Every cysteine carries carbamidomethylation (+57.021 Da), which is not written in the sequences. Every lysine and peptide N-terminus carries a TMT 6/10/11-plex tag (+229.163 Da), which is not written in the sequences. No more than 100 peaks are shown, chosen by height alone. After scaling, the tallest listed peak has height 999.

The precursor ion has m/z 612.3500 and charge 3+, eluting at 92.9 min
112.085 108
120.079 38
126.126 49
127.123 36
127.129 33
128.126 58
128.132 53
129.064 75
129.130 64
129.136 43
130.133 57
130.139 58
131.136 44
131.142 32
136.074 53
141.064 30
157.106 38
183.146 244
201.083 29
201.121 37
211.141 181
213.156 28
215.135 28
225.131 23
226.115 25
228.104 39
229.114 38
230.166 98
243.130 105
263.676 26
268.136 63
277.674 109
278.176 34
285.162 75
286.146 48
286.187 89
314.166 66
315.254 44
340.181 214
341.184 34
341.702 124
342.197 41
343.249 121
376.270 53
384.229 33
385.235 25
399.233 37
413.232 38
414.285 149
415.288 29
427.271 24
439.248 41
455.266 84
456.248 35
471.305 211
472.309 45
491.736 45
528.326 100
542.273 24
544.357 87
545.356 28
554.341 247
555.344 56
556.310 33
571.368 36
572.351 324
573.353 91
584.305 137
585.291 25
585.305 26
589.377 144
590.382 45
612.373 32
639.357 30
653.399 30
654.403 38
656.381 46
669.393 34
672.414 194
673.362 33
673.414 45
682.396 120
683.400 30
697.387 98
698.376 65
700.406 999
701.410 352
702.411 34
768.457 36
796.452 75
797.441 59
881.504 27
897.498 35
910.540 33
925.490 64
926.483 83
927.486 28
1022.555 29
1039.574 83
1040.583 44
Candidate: unknown

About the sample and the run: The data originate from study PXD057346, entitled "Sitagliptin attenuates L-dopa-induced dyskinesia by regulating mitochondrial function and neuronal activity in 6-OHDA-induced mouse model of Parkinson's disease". The analysed material came from Mus musculus. Experimental condition: run type: fraction series; material: striatum; mixed conditions: vehicle + L-dopa and sitagliptin + L-dopa; fraction: fraction 05. Enzyme used for proteolysis: trypsin. The fragmentation method was HCD, and the measurements were made on Orbitrap Exploris 240.